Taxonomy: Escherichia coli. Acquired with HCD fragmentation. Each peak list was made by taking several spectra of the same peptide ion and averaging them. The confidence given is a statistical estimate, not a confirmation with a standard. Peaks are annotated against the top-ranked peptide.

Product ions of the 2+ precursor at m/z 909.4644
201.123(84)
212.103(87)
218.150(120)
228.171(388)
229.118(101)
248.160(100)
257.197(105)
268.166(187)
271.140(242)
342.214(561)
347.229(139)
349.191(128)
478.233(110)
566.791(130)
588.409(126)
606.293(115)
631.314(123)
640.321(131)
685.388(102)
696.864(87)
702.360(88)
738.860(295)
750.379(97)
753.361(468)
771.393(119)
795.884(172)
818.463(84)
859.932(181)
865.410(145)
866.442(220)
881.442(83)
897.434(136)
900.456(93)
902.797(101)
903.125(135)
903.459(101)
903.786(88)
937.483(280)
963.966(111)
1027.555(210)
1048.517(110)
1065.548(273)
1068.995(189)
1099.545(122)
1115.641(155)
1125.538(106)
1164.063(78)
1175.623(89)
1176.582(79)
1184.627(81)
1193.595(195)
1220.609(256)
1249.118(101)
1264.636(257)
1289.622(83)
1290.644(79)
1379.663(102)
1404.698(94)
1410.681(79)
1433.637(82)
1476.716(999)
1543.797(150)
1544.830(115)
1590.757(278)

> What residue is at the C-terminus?
That is lysine (K).

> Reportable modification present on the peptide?
The answer is no.

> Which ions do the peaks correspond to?
218.150 = y2; 349.191 = y3; 478.233 = y4; 606.293 = y5; 866.442 = y7; 937.483 = y8; 1193.595 = y10; 1264.636 = y11; 1379.663 = y12; 1476.716 = y13; 738.860 = y13²⁺; 1590.757 = y14; 795.884 = y14²⁺; 859.932 = y15²⁺; 228.171 = b2; 342.214 = b3; 881.442 = b8; 201.123 = y2-NH3; 1176.582 = y10-NH3; 900.456 = precursor-H2O²⁺; 212.103 = internal-NP

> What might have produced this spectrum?
VKNPDAQQAIFQEMAK (prob. 99%)

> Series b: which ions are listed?
b2, b3 and b8.

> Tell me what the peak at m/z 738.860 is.
What appears at m/z 738.860 is y13²⁺, namely the last 13 residues (PDAQQAIFQEMAK), charge 2+.